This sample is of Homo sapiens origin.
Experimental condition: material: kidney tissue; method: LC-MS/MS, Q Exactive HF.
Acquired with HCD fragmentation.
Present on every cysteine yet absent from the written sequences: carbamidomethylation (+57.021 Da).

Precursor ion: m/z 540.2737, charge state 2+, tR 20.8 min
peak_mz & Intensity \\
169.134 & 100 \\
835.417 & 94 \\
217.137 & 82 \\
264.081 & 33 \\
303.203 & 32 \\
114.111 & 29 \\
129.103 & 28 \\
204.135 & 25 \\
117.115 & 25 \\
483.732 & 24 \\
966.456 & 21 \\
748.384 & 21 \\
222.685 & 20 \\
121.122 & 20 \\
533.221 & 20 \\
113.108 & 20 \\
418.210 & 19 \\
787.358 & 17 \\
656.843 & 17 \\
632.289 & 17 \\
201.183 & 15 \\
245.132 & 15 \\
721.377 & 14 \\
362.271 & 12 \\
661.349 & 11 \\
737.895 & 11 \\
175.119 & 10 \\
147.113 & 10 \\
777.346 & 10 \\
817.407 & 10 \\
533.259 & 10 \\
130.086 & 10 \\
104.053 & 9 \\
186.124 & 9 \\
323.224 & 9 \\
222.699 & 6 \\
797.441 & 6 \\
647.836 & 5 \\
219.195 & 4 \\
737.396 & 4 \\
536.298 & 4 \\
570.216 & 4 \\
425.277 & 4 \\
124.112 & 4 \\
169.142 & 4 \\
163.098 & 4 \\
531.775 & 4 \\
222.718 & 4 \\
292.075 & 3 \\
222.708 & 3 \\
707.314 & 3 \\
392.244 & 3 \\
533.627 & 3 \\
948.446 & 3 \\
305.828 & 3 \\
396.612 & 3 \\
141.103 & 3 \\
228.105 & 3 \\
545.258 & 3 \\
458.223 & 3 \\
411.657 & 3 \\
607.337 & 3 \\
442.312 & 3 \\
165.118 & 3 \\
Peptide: LMSSKDDVGK (prob. 99%)
Modified residues: none
Error: -0.0 ppm
Share of listed intensity explained: 48%
Annotated peaks: 104.053 imm(M) | 129.103 y1-H2O | 130.086 y1-NH3 | 147.113 y1 | 186.124 y2-H2O | 204.135 y2 | 217.137 a2 | 245.132 b2 | 303.203 y3 | 418.210 y8^2+ | 458.223 int. KDDV | 483.732 y9^2+ | 533.259 y5 | 661.349 y6 | 748.384 y7 | 777.346 b7 | 817.407 y8-H2O | 835.417 y8 | 948.446 y9-H2O | 966.456 y9